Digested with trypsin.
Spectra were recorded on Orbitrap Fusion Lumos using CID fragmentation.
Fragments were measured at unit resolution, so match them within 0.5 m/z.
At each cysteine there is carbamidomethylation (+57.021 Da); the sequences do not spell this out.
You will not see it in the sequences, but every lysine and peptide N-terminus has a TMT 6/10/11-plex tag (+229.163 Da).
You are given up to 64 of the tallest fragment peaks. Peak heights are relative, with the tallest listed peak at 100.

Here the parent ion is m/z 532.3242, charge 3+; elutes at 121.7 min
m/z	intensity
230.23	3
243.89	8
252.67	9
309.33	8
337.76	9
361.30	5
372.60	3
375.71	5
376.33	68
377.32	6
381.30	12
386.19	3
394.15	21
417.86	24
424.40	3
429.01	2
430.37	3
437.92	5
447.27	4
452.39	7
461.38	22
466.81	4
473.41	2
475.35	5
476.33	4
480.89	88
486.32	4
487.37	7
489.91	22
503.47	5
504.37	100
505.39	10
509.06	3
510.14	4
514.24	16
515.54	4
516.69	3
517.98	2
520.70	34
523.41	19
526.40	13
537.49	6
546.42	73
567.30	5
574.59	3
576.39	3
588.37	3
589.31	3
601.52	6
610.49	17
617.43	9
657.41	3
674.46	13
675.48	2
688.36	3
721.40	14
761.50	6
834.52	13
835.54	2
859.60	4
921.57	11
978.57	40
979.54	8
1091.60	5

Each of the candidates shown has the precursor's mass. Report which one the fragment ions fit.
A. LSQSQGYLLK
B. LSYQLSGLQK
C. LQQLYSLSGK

(B)
How many b and y ions does each candidate match? 3 for A, 16 for B and 2 for C.

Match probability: 99%
Peaks accounted for: 252.67: y2²⁺; 309.33: y3²⁺; 337.76: y4²⁺; 376.33: y1; 377.32: y1 iso1; 381.30: y5²⁺; 417.86: b5²⁺; 430.37: b2; 437.92: y6²⁺; 461.38: b6²⁺; 480.89: b7-H2O²⁺; 486.32: y2-H2O; 487.37: y2-NH3; 489.91: b7²⁺; 504.37: y2; 505.39: y2 iso1; 526.40: precursor-H2O³⁺; 546.42: b8²⁺; 610.49: b9²⁺; 617.43: y3; 657.41: y4-NH3; 674.46: y4; 675.48: y4 iso1; 721.40: b4; 761.50: y5; 834.52: b5; 835.54: b5 iso1; 921.57: b6; 978.57: b7; 979.54: b7 iso1; 1091.60: b8